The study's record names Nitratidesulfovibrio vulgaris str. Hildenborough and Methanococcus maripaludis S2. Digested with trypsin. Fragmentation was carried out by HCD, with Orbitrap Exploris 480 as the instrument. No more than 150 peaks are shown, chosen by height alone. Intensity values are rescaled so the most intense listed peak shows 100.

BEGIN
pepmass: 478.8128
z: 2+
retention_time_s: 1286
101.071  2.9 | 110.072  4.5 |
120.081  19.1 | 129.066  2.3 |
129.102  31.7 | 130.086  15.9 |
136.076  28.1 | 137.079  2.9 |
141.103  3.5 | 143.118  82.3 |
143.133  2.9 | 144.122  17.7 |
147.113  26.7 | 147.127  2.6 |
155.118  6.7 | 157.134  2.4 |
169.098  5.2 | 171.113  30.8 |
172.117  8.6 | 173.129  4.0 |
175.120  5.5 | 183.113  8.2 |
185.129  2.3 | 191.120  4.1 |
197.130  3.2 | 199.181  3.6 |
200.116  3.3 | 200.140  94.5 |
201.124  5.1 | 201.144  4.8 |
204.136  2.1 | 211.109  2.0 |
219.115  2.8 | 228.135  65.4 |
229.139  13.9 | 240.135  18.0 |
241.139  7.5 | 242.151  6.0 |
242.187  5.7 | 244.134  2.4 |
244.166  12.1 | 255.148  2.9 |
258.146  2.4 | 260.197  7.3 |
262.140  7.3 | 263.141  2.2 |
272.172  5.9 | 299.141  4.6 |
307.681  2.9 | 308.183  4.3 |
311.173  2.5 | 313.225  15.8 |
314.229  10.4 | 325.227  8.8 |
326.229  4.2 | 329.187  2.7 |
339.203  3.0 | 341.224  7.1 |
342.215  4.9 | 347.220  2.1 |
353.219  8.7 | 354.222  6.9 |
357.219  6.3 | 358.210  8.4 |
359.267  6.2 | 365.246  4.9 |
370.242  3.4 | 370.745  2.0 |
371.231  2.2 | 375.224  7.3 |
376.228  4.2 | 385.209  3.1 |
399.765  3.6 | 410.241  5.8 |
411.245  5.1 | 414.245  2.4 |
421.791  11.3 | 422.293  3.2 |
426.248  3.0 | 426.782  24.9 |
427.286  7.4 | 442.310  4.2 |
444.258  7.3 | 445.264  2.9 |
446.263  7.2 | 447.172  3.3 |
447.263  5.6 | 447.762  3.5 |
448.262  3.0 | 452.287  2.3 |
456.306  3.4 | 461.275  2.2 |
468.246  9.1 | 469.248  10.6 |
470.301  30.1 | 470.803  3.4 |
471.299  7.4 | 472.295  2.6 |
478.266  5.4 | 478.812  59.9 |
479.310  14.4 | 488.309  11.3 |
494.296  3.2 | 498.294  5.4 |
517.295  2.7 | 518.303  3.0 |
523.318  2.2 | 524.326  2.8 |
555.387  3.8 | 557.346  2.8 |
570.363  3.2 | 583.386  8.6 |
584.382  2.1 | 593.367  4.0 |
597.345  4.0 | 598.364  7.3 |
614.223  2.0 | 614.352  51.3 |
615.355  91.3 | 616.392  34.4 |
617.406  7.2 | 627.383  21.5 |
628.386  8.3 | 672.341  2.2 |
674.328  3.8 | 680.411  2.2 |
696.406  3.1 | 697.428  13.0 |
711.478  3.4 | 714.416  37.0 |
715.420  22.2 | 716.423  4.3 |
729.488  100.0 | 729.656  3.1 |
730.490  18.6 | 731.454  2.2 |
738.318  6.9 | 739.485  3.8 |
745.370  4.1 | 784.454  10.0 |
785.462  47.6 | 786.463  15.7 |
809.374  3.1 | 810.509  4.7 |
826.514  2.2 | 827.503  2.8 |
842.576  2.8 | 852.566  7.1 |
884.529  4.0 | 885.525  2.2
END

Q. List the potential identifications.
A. NIIKEVLK
Assignment confidence: very strong, 99%
Next best: n/a

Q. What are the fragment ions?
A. y6 at 729.49, a2 at 200.14, b2 at 228.14, p++ at 478.81, y1-H2O at 129.10, p-NH3++ at 470.30, y1 at 147.11, y6 isotope at 730.49, y1-NH3 at 130.09, a3 at 313.23, p++ isotope at 479.31, b2 isotope at 229.14, b6 at 697.43, y7++ at 421.79, y4 at 488.31, internal IKE-H2O at 353.22, y2 at 260.20, b5 at 598.36, b3 at 341.22, y3 at 359.27, y2-H2O at 242.19, y6++ at 365.25, a2 isotope at 201.14, b7 at 810.51, y6-H2O at 711.48, p-NH3++ isotope at 470.80, a5 at 570.36, y7++ isotope at 422.29, y7 at 842.58, b4-NH3 at 452.29, internal IKE at 371.23, b6-NH3 at 680.41, b2-NH3 at 211.11

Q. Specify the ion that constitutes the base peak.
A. That's y6 at m/z 729.488, in other words the last 6 residues (IKEVLK), charge 1+.

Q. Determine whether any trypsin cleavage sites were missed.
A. Missed after K4; count 1.